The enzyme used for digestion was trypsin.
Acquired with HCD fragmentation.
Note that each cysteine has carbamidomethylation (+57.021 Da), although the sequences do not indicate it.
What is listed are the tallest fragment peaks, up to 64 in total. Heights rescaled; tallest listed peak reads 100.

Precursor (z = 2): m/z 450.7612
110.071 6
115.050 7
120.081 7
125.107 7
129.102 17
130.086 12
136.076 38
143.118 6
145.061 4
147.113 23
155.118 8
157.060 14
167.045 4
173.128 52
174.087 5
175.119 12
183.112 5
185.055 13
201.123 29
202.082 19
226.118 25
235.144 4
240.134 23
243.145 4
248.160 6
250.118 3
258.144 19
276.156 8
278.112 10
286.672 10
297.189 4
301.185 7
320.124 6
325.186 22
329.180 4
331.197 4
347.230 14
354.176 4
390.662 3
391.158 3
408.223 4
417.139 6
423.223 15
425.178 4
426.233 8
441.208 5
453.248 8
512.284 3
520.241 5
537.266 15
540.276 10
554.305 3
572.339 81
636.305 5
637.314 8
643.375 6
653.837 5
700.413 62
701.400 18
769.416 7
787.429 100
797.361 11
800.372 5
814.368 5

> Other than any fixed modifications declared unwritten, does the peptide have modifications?
No reportable modification.

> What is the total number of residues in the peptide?
The peptide is 9 residues long.

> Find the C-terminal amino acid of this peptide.
Lysine [K].

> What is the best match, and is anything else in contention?
LSGAPQVTK
Confidence: 0.99
Not ruled out: none found

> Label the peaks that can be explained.
787.429 -> y8, 572.339 -> y5, 173.128 -> a2, 201.123 -> b2, 226.118 -> int(PQ), 147.113 -> y1, 240.134 -> b3-18, 325.186 -> int(PQV), 258.144 -> b3, 129.102 -> y1-18, 537.266 -> b6-17, 347.230 -> y3, 130.086 -> y1-17, 286.672 -> y5^2+, 426.233 -> b5, 301.185 -> a4, 769.416 -> y8-18, 643.375 -> y6, 248.160 -> y2, 183.112 -> b2-18, 354.176 -> int(GAPQ), 408.223 -> b5-18, 145.061 -> int(SG), 329.180 -> b4

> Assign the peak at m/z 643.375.
The peak at m/z 643.375 is assigned to y6, which represents the last 6 residues (APQVTK), charge 1+.

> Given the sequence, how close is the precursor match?
Compared with the calculated m/z (450.7611), the error amounts to +0.2 ppm.

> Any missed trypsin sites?
None were missed.

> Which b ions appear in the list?
b2, b3, b4 and b5.